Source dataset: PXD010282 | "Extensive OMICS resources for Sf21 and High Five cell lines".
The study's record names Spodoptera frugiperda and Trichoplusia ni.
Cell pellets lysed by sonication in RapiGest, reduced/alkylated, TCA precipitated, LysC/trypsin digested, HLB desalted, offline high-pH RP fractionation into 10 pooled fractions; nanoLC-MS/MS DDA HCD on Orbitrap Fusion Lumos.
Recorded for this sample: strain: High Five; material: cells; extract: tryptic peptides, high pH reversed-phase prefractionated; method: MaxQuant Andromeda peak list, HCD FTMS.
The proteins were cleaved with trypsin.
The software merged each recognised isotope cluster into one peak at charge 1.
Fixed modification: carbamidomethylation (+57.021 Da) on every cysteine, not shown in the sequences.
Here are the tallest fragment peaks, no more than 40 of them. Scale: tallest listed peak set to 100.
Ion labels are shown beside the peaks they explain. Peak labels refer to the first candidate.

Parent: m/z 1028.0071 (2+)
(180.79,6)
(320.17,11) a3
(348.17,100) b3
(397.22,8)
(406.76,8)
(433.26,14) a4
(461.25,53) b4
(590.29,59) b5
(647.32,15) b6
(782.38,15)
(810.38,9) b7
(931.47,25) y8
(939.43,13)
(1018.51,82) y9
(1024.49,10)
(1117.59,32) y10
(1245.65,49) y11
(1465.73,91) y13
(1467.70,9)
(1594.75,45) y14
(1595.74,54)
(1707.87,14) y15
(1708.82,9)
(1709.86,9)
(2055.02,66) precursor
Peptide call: (-17.03)-QVHLEGYQVSGQCQALVR (confidence 0.90)
Monoisotopic mass: 2054.0004 Da | Mass error: -0.3 ppm | Bonds covered: 8 of 17 | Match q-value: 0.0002 | Stretches of unproven order: Q1-H3, G11-R18